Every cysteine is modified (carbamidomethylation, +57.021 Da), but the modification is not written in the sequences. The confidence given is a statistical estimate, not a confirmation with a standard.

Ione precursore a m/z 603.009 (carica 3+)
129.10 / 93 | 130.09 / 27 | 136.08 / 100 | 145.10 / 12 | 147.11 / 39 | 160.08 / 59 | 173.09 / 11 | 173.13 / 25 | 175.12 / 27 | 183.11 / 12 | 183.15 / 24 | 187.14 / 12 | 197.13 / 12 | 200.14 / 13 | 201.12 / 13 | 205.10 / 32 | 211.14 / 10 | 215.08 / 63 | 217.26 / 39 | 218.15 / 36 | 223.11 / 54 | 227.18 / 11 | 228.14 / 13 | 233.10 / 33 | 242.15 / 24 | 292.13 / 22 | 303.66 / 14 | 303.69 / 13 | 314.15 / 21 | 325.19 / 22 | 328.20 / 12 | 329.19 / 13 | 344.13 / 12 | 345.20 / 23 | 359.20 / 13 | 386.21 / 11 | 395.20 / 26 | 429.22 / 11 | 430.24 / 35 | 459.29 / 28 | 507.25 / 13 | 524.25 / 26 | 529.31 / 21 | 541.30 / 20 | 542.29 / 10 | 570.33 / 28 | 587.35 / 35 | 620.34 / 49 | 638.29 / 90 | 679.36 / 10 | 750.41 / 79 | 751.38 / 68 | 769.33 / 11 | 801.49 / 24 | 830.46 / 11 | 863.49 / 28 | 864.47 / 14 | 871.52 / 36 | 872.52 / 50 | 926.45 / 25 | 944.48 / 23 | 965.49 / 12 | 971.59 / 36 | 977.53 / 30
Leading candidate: SYKQLPLNLYQIQAK (99%)
Molecular formula: C84H135N21O23; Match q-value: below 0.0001; Species: Streptococcus mutans; Neutral mass: 1806.005 Da; Residues the ladder does not order: S1-Q4, I12-Q13
Interpreted peaks:
129.10 → y1-H2O
130.09 → y1-NH3
136.08 → immonium Y
147.11 → y1
200.14 → y2-H2O
201.12 → y2-NH3
218.15 → y2
223.11 → a2
233.10 → b2-H2O
325.19 → internal PLN
328.20 → y3-H2O
329.19 → y3-NH3
359.20 → b6++
459.29 → y4
507.25 → b4
529.31 → b9++
570.33 → y5-NH3
587.35 → y5
620.34 → b5
750.41 → y6
830.46 → b7
863.49 → y7
977.53 → y8

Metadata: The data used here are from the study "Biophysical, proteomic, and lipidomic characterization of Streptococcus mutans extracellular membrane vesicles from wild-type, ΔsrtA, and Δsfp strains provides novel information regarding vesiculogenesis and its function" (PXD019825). Sample organism: Streptococcus mutans serotype C. Conditions of this sample: material: cytoplasmic membrane; medium: Terleckyj defined medium; genotype: wild type. enzyme=trypsin. Data acquired on Q Exactive HF.